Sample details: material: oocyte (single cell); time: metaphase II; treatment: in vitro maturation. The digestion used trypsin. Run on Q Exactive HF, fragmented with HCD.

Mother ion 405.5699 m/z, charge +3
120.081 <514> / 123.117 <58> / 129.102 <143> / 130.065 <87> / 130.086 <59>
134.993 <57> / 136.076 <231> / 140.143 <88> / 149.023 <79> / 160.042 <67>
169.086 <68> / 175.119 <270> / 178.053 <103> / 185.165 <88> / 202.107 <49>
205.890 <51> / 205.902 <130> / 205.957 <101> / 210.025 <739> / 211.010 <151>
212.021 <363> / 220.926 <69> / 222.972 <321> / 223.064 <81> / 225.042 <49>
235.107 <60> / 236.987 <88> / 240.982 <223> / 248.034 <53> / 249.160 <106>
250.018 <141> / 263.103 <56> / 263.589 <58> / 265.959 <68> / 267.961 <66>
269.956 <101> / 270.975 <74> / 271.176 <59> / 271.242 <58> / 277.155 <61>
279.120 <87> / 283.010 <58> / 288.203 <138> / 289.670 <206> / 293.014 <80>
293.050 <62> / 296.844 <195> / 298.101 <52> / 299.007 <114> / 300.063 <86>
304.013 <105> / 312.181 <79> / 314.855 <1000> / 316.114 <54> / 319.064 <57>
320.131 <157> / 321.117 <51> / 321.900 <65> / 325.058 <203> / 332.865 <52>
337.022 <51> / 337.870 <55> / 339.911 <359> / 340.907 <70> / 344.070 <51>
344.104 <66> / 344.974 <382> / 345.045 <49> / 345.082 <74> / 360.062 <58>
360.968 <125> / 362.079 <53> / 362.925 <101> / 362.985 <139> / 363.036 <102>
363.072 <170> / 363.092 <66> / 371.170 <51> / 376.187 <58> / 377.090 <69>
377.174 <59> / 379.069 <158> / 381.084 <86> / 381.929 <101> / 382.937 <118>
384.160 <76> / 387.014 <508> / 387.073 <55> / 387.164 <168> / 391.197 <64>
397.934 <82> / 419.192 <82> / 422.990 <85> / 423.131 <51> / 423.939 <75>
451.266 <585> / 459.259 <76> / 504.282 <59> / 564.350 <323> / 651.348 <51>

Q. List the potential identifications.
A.
#1 FKDFLLYLR | 0.95

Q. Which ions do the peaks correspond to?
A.
  120.081 immonium F
  136.076 immonium Y
  175.119 y1
  271.176 y2-17
  288.203 y2
  391.197 b3
  451.266 y3
  564.350 y4
  651.348 b5

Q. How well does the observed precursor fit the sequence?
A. Calculated m/z: 405.5693; error: +1.6 ppm.

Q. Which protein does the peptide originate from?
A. N-acetyllactosaminide beta-1,3-N-acetylglucosaminyltransferase 2 (B3GNT2, Q9NY97), residues 116 to 124.

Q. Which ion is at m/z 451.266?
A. m/z 451.266 is assigned as y3, that is, the last 3 residues (YLR), charge 1+.

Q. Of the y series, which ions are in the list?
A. y1, y2, y3 and y4.